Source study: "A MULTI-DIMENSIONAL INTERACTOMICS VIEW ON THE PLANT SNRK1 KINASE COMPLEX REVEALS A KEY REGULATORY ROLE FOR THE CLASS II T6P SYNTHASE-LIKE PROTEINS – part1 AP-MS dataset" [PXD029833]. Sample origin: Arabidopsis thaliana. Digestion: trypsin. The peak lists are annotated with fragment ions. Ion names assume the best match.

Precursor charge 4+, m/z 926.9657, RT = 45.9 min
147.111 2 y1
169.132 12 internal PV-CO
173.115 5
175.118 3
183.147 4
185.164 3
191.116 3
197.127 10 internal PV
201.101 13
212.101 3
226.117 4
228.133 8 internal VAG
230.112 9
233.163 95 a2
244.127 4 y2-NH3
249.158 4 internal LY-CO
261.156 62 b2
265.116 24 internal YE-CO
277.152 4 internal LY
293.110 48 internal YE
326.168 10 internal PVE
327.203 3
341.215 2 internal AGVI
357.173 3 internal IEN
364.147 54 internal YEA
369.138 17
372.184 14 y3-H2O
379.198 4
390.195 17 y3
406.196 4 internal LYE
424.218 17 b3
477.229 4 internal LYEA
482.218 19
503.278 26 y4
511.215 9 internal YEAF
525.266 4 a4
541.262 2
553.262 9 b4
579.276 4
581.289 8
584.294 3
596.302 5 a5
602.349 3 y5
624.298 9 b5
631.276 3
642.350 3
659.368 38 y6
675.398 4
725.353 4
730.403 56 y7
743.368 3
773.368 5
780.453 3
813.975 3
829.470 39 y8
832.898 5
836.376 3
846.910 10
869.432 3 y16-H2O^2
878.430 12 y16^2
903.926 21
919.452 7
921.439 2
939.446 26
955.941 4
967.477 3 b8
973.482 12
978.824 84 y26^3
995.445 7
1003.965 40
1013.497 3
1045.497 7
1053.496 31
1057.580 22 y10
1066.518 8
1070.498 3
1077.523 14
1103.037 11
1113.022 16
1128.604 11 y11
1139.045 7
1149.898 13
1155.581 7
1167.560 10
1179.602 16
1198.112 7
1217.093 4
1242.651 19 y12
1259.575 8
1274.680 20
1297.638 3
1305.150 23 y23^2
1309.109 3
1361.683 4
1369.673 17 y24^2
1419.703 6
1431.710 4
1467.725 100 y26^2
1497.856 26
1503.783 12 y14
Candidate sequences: {"FLYEAFPVESQLQHFLHDNFNAEVVAGVIENK": "99%"}
PTMs: none
Calculated monoisotopic mass: 3703.8311 Da
Error: +0.7 ppm
Matched intensity: 64%
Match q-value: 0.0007
Neutral mass: 3703.834 Da
Order taken from the database: F1-L2, P7-V8, S10-L16, H17-D18, N19-F20, E23-V24, E30-N31